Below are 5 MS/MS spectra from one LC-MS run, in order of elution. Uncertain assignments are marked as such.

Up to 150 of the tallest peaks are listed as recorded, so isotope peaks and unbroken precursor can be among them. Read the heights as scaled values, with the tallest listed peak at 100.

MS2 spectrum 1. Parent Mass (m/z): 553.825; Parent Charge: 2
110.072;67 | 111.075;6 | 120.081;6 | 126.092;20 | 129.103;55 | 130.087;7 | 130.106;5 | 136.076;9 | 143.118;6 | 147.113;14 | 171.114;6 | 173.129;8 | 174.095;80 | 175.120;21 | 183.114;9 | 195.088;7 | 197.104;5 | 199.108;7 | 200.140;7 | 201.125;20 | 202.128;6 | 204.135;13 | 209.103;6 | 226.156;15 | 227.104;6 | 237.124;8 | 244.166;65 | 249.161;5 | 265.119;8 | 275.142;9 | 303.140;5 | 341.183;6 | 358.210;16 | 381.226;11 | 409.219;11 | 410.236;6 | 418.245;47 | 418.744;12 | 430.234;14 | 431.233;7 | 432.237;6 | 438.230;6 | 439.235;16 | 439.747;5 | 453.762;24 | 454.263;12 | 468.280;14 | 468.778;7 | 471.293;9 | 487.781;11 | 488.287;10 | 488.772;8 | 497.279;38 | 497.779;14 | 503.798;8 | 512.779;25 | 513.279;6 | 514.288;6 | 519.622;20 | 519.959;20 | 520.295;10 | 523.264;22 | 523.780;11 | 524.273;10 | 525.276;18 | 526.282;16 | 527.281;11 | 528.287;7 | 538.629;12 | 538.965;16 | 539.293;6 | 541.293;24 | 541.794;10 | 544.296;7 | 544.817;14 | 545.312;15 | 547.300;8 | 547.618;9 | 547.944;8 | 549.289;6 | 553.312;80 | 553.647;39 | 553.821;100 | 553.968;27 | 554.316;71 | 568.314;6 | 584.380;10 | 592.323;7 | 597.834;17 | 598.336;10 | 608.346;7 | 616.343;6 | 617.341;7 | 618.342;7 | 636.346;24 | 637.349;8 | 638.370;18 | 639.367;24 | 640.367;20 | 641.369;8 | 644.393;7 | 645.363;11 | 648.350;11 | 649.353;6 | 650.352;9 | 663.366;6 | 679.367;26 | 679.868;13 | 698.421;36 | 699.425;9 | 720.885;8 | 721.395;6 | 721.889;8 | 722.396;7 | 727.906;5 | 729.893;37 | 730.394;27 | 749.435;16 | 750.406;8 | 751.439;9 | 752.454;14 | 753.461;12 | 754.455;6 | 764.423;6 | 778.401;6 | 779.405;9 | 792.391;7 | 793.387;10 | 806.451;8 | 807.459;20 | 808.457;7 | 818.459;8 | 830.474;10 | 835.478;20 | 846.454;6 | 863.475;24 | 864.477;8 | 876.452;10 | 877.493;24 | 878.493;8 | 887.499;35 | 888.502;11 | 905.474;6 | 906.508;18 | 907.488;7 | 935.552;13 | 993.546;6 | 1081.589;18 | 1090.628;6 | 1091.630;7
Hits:
#1 LSAHNILNPK	0.99
Molecular formula: C49H83N15O14
Backbone bonds with an ion: 9 of 9
From protein: DNA-directed RNA polymerase subunit beta' (rpoC, A0A1M6LZ86)
Peak identities: 553.821 -> p++, 110.072 -> imm. H, 244.166 -> y2, 129.103 -> y1-H2O, 418.245 -> y7++, 497.279 -> y9++, 698.421 -> y6, 863.475 -> b8, 453.762 -> y8++, 636.346 -> b6, 523.264 -> b5, 835.478 -> y7, 201.125 -> b2, 906.508 -> y8, 749.435 -> b7, 358.210 -> y3, 545.312 -> p-NH3++, 226.156 -> y2-H2O, 147.113 -> y1, 544.817 -> p-H2O++, 497.779 -> y9++ iso1, 454.263 -> y8++ iso1, 418.744 -> y7++ iso1, 381.226 -> a4, 409.219 -> b4, 584.380 -> y5, 699.425 -> y6 iso1, 471.293 -> y4, 183.114 -> b2-H2O, 818.459 -> y7-NH3, 637.349 -> b6 iso1, 864.477 -> b8 iso1, 173.129 -> a2, 488.772 -> y9-NH3++, 130.087 -> y1-NH3, 618.342 -> b6-H2O, 341.183 -> y3-NH3, 202.128 -> b2 iso1, 111.075 -> imm. H iso1, 846.454 -> b8-NH3, 993.546 -> y9, 130.106 -> y1-H2O iso1

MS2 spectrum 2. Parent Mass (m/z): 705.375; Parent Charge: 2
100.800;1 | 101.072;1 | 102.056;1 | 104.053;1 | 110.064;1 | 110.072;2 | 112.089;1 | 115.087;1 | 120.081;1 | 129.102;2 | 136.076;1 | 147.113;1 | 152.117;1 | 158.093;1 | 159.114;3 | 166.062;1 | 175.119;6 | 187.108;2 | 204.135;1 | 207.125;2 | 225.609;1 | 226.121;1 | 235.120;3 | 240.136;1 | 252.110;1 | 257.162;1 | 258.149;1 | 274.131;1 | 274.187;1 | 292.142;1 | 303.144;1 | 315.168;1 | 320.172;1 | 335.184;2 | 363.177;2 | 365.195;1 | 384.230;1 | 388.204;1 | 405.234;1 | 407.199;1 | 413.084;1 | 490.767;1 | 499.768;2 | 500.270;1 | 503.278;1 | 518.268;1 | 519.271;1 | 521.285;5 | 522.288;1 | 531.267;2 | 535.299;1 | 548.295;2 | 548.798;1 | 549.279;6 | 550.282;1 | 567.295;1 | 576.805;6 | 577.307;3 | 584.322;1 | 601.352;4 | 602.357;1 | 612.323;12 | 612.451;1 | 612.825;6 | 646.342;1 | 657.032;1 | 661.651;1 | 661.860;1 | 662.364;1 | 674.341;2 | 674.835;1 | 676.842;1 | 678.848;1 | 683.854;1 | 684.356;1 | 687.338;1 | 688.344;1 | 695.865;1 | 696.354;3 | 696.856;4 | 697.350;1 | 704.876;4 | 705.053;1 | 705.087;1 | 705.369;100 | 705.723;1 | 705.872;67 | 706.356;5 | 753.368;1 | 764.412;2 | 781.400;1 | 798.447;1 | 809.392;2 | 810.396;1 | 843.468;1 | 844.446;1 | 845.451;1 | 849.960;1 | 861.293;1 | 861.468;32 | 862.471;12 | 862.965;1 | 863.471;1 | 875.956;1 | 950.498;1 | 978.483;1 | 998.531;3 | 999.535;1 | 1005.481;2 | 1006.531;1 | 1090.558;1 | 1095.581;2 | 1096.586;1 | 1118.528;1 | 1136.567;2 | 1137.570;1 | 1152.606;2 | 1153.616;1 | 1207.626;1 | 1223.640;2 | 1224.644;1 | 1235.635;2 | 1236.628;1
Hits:
#1 SVAGPHPYPVMVR	0.99
Molecular formula: C64H100N18O16S
Backbone bonds with an ion: 11 of 12
Peak identities: 705.369 -> p++, 705.872 -> p++ iso1, 861.468 -> y7, 862.471 -> y7 iso1, 612.323 -> y11++, 576.805 -> y10++, 612.825 -> y11++ iso1, 549.279 -> b6, 175.119 -> y1, 521.285 -> a6, 601.352 -> y5, 696.856 -> p-NH3++, 235.120 -> internal-PH, 159.114 -> a2, 577.307 -> y10++ iso1, 998.531 -> y8, 187.108 -> b2, 548.295 -> y9++, 531.267 -> b6-H2O, 1095.581 -> y9, 764.412 -> y6, 499.768 -> y8++, 110.072 -> imm. H, 1152.606 -> y10, 1223.640 -> y11, 1136.567 -> b11, 809.392 -> b8, 1235.635 -> b12, 207.125 -> internal-PH-CO, 363.177 -> internal-AGPH, 292.142 -> internal-GPH, 550.282 -> b6 iso1, 1153.616 -> y10 iso1, 1236.628 -> b12 iso1, 1224.644 -> y11 iso1, 500.270 -> y8++ iso1, 844.446 -> y7-NH3, 548.798 -> y9++ iso1, 661.860 -> y12++, 602.357 -> y5 iso1, 315.168 -> b4, 999.535 -> y8 iso1, 136.076 -> imm. Y, 781.400 -> a8, 1096.586 -> y9 iso1, 1137.570 -> b11 iso1, 863.471 -> y7 iso2, 258.149 -> b3, 810.396 -> b8 iso1, 104.053 -> imm. M, 257.162 -> y2-NH3, 662.364 -> y12++ iso1, 158.093 -> y1-NH3, 646.342 -> b7, 522.288 -> a6 iso1, 845.451 -> y7-NH3 iso1, 405.234 -> y3, 274.187 -> y2, 226.121 -> internal-AGP, 584.322 -> y5-NH3, 240.136 -> b3-H2O, 388.204 -> y3-NH3, 112.089 -> imm. R-NH3

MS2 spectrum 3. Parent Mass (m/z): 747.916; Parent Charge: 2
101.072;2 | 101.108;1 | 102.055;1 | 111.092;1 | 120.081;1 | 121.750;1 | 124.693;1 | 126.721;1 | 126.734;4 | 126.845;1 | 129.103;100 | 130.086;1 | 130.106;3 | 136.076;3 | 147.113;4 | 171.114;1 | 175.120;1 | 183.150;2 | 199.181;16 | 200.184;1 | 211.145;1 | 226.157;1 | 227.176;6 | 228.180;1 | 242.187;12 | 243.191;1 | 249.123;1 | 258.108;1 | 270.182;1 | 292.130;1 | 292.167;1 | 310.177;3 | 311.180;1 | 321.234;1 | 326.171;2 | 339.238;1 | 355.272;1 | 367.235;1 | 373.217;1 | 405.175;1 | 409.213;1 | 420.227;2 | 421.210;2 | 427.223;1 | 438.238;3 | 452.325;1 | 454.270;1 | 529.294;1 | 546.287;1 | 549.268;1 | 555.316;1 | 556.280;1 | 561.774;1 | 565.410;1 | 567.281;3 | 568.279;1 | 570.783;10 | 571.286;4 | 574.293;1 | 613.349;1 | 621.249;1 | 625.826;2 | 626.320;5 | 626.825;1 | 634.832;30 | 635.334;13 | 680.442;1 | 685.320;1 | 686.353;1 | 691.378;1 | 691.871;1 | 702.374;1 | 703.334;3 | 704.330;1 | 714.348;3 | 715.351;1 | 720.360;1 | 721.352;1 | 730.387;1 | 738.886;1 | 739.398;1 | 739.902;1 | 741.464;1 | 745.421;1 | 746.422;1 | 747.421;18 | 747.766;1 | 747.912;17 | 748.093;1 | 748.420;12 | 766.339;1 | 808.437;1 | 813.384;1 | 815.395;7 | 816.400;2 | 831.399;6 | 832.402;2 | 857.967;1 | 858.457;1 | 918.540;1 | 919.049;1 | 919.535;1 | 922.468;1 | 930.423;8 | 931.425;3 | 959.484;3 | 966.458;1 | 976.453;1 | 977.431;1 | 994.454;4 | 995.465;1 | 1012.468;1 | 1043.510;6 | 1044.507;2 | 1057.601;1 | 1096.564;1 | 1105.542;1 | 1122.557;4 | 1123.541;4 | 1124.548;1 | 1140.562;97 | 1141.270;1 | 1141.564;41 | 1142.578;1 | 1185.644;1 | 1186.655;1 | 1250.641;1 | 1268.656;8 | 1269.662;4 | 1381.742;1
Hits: no peptide assigned

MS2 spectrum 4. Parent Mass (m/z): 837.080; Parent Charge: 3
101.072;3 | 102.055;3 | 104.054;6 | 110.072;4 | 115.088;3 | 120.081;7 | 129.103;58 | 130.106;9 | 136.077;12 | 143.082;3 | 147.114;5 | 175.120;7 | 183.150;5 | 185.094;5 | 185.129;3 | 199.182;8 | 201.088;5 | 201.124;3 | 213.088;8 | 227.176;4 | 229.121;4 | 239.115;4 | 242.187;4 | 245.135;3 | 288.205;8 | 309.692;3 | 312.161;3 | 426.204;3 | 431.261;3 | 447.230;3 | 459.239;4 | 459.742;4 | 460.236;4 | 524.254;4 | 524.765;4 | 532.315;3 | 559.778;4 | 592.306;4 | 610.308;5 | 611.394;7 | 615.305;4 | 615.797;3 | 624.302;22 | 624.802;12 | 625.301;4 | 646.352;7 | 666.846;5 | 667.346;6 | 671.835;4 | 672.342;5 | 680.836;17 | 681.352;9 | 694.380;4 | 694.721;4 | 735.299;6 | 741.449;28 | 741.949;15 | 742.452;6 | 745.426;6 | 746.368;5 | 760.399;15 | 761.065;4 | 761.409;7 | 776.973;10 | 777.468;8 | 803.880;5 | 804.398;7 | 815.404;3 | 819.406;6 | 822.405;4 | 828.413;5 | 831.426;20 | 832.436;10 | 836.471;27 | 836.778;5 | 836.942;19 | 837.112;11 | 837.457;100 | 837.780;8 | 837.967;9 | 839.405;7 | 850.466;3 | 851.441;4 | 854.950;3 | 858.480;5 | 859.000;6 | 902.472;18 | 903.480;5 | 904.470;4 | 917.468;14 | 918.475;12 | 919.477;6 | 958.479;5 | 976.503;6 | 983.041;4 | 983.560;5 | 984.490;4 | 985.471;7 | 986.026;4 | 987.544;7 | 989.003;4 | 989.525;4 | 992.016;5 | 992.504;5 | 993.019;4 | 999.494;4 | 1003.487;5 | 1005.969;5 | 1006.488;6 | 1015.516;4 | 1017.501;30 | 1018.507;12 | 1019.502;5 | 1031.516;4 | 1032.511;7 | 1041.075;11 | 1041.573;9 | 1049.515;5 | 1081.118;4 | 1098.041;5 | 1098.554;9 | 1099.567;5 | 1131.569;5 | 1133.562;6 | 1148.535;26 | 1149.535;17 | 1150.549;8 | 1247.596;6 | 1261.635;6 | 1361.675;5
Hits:
#1 GGKSM[Oxidation]EEKLAAEIMDAANNTGGAVK picked at isotope +1	0.99
Molecular formula: C102H174N30O39S2
Backbone bonds with an ion: 15 of 24
From protein: Small ribosomal subunit protein uS7 (rpsG, A0A1M6LYQ8)
Peak identities: 129.103 -> y1-H2O, 1017.501 -> y11, 1148.535 -> y12, 624.302 -> b12++, 831.426 -> y9, 902.472 -> y10, 680.836 -> b13++, 1149.535 -> y12 iso1, 760.399 -> y8, 624.802 -> b12++ iso1, 1018.507 -> y11 iso1, 832.436 -> y9 iso1, 130.106 -> y1-H2O iso1, 839.405 -> b16++, 646.352 -> y7, 761.409 -> y8 iso1, 1133.562 -> y22++, 1261.635 -> y13, 104.054 -> imm. M, 735.299 -> b7, 1247.596 -> b12, 746.368 -> b14++, 903.480 -> y10 iso1, 803.880 -> b15++, 672.342 -> b13-NH3++, 147.114 -> y1, 1019.502 -> y11 iso2, 958.479 -> b9-H2O, 671.835 -> b13-H2O++, 615.305 -> b12-H2O++, 239.115 -> b5++, 625.301 -> b12++ iso2, 524.254 -> b10++, 999.494 -> y11-H2O, 559.778 -> b11++, 532.315 -> y6, 102.055 -> imm. E, 615.797 -> b12-NH3++, 431.261 -> y5, 312.161 -> b4-H2O

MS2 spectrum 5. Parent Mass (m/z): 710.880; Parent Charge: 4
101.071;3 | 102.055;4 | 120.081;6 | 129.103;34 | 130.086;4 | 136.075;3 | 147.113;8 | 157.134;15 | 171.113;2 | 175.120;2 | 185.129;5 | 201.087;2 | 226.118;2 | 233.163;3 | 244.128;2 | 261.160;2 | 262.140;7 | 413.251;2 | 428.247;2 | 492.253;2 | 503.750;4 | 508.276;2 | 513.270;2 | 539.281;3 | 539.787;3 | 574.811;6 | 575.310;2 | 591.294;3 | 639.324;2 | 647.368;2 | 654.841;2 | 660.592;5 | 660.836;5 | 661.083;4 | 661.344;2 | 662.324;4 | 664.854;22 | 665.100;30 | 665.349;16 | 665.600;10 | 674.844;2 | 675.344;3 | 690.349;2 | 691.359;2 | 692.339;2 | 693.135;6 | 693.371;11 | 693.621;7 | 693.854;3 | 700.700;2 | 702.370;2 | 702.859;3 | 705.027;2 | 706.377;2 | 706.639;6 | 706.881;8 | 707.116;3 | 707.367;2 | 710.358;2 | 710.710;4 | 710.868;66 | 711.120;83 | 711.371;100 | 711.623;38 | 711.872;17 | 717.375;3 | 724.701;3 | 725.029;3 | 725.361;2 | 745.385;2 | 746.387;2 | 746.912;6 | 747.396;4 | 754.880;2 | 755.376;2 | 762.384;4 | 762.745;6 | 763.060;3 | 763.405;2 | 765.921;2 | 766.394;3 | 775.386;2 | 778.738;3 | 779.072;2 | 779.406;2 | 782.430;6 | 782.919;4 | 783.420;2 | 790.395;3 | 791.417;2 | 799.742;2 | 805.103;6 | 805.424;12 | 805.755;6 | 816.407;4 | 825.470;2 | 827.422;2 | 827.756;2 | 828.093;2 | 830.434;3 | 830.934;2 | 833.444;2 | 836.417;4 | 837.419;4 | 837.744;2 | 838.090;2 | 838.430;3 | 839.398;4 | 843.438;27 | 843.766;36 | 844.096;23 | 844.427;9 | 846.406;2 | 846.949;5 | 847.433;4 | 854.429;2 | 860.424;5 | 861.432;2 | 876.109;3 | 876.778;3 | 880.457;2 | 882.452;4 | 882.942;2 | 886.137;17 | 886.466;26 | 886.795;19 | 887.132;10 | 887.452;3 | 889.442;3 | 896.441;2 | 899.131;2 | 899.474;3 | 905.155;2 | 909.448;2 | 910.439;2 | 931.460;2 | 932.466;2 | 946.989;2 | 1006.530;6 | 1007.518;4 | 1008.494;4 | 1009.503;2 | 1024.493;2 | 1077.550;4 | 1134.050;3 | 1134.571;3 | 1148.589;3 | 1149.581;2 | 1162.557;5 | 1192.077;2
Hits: no peptide assigned

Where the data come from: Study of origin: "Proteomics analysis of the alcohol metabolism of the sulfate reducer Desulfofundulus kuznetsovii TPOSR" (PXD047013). This sample is of Desulfofundulus sp. TPOSR origin. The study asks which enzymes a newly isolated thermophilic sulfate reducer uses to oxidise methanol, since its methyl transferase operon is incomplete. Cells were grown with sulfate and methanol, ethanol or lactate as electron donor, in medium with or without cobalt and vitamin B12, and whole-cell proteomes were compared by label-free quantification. Recorded for this sample: strain: TPOSR (DSM 110707); genome: GCF_011393055.1; material: cells; treatment: lactate (20 mM) as electron donor; time: mid-exponential phase. The digestion used trypsin. Instrument: Orbitrap Exploris 480 (fragmentation by HCD).